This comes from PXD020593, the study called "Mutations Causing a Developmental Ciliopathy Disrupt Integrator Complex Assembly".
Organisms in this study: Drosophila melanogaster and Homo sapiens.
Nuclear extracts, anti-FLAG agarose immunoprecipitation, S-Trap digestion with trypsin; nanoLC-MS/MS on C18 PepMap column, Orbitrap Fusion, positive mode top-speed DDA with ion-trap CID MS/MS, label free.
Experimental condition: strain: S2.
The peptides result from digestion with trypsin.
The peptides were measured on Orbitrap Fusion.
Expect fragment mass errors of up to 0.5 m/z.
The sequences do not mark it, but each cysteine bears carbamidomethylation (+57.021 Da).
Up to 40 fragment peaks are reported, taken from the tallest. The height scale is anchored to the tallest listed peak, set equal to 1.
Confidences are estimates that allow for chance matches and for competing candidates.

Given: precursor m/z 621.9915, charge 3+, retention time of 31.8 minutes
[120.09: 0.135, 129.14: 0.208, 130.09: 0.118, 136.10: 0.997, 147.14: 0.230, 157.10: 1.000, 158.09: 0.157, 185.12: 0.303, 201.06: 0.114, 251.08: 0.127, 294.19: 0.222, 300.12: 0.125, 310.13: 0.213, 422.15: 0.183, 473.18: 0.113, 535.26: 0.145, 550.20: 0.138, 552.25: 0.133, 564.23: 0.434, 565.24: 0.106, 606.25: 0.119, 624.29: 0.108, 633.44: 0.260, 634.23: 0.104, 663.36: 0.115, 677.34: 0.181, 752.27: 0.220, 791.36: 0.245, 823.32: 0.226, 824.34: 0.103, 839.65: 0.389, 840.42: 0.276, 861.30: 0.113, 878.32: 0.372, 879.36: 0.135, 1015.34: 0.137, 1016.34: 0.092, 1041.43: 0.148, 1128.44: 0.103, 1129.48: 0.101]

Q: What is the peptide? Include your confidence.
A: QNPVLAEAYSNLGNVFK
Estimated confidence: 99%

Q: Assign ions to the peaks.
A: {"imm(Y)": 136.10, "y5": 564.23, "y8": 878.32, "y7": 791.36, "y1": 147.14, "b8": 823.32, "y2": 294.19, "b7": 752.27, "b4-NH3": 422.15, "y6": 677.34, "y9": 1041.43, "b5-NH3": 535.26, "imm(F)": 120.09, "y8 isotope": 879.36, "b5": 552.25, "b6-NH3": 606.25, "y5 isotope": 565.24, "b8 isotope": 824.34}

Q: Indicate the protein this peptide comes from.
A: UDP-N-acetylglucosamine--peptide N-acetylglucosaminyltransferase 110 kDa subunit (sxc, Q7KJA9, Drosophila melanogaster), residues 113 to 129.

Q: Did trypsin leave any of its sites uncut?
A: None were missed.

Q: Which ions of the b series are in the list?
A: b5, b7 and b8.

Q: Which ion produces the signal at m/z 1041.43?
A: What appears at m/z 1041.43 is y9, namely the last 9 residues (YSNLGNVFK), charge 1+.